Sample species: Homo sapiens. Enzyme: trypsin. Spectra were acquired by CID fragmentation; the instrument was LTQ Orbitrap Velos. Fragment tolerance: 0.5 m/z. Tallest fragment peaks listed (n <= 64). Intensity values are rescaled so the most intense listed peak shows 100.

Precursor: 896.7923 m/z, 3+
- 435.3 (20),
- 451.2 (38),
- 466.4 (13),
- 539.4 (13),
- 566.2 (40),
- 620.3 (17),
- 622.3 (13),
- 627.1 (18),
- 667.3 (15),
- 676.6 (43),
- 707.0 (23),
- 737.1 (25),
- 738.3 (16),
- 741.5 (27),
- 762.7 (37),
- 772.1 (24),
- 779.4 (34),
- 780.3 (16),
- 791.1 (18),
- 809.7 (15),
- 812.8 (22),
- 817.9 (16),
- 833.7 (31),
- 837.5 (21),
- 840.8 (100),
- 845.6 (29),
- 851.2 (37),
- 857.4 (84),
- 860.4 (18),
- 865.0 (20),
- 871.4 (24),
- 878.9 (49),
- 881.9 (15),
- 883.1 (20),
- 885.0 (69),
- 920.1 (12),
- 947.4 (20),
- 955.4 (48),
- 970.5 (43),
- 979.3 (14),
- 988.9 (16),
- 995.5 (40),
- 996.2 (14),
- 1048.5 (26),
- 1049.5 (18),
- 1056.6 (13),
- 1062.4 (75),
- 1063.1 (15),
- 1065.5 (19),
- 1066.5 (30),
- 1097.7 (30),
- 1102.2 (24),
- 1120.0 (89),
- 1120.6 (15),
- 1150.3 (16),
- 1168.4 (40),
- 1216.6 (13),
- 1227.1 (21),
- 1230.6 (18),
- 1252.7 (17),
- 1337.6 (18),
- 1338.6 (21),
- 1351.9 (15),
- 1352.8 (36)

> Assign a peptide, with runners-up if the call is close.
NIILEEGKEILVGDVGQTVDDPYAT (99%)

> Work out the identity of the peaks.
mz,ion
840.8,b16^2
1120.0,b21^2
1062.4,b20^2
955.4,b18^2
676.6,b12^2
566.2,y5
1168.4,b22^2
995.5,b19-18^2
451.2,y4
762.7,b14^2
1066.5,y10
1048.5,y10-18
1049.5,y10-18 13C
627.1,b11^2
1337.6,y13
1252.7,b11
988.9,y19^2
1351.9,b12